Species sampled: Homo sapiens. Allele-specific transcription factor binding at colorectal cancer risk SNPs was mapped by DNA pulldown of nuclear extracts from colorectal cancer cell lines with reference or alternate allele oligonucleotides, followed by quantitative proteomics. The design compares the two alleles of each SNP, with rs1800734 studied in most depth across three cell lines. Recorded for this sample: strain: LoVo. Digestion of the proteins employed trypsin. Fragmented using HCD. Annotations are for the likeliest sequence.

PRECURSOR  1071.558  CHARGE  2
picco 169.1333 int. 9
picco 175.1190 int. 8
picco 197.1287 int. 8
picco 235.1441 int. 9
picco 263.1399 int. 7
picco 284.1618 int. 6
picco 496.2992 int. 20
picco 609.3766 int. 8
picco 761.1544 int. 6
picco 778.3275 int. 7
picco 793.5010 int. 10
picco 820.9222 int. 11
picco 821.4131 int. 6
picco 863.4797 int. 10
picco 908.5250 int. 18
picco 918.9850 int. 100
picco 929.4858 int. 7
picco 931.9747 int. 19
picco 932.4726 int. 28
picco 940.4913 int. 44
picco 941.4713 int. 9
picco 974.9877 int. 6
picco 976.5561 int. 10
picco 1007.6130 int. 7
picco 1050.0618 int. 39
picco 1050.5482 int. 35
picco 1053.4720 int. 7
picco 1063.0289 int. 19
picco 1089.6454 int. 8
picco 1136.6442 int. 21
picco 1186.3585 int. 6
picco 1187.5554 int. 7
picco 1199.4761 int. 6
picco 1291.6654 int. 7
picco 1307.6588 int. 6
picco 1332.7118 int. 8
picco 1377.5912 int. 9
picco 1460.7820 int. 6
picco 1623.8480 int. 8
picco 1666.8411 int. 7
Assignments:
ion	m/z
y1 +R	175.1190
y4 +HLA	496.2992
y5 +L	609.3766
y7 +AL	793.5010
y8 +D	908.5250
y9 +V	1007.6130
y10 +E	1136.6442
y14++	820.9222
y16++ +PV	918.9850
parent-NH3++	1063.0289
int(VP-CO)	169.1333
int(VP)	197.1287
int(PVS)	284.1618
Candidate peptides:
- (carb)-YVPVSC(cam)EKEVDALLHLAR (99%)
Mods: carbamylation on the N-terminus and carbamidomethylation on C6; Intensity explained: 43%; Bond coverage: 9 of 17; From protein: Kinesin-like protein KIFC1 (KIFC1, Q9BW19); Protein positions: 504-521; Protein's organism: Homo sapiens; Order taken from the database: Y1-V2, P3-V4, S5-K8, A12-L13, H15-A17